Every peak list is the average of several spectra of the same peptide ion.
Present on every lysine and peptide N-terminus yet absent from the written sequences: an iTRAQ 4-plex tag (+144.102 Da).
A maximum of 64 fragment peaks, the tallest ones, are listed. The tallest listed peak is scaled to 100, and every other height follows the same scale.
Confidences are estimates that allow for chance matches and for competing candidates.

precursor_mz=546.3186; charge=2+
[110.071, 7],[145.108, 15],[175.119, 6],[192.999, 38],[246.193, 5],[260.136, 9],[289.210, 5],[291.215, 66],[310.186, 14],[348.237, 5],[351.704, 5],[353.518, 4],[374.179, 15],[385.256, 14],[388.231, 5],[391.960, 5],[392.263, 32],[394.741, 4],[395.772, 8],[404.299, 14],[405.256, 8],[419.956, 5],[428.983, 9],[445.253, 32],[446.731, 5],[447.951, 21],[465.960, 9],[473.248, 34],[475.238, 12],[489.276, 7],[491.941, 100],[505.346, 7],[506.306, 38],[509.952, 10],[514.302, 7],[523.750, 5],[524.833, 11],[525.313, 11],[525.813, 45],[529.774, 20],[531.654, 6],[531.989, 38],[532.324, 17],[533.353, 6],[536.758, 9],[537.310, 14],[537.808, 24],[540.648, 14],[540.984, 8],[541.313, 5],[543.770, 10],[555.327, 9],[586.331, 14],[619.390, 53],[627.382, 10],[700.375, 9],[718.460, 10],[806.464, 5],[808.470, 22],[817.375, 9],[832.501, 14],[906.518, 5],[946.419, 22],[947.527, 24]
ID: DNVLNTK - 0.99
Fragment matches:
291.215 y1
619.390 y4
506.306 y3
473.248 b3
392.263 y2
445.253 a3
537.808 prec-NH3++
374.179 b2
145.108 intact tag
832.501 y6
537.310 prec-H2O++
586.331 b4
718.460 y5
700.375 b5
260.136 b1
489.276 y3-NH3

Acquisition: Sample from Plasmodium falciparum. Which fragmentation method? HCD.